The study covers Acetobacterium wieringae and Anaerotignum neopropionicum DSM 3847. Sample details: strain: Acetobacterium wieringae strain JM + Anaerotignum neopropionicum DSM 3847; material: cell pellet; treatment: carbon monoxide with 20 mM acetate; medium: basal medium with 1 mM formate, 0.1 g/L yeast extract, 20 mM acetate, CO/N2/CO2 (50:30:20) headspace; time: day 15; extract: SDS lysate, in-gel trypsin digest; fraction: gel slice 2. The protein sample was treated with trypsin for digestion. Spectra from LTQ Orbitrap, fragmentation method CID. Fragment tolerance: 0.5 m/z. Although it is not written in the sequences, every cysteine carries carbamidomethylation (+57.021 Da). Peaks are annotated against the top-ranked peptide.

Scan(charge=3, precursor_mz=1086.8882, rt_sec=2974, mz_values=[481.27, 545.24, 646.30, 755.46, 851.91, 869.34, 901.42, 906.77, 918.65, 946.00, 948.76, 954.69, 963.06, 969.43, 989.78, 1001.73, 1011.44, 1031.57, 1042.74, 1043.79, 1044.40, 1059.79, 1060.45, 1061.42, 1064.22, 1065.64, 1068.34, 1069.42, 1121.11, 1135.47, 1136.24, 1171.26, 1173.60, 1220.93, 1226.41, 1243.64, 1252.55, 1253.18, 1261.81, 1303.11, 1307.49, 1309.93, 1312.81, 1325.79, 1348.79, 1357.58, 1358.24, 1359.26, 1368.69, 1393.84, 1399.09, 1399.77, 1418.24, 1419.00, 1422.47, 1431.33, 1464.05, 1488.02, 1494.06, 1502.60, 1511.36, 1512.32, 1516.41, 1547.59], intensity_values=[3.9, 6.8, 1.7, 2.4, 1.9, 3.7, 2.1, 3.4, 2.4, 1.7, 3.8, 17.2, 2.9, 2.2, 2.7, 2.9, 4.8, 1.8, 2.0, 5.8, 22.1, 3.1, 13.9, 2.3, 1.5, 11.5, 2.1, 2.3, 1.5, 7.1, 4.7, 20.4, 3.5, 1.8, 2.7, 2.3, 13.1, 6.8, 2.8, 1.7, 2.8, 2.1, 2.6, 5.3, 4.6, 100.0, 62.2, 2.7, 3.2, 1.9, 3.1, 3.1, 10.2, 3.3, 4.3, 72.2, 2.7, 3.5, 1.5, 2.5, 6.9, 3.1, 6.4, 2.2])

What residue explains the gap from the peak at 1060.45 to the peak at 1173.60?
Here the gap is 113.15, a match for leucine or isoleucine (L/I) with its residue mass of 113.08.

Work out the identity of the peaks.
m/z 646.30: y6
m/z 1060.45: y10
m/z 1173.60: y11
m/z 1171.26: y22++
m/z 1252.55: y23++
m/z 1357.58: y25++
m/z 1431.33: y26++
m/z 954.69: y26+++
m/z 1488.02: y27++
m/z 1516.41: y28++
m/z 1044.40: y29+++
m/z 545.24: b6
m/z 755.46: b8
m/z 918.65: b9
m/z 1061.42: y10 isotope

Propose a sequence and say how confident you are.
GAVGIM[+15.9949]PIYAPEELVHATGYLPM[+15.9949]GIWGAQGK, near certain

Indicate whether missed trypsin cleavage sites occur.
Count: 0.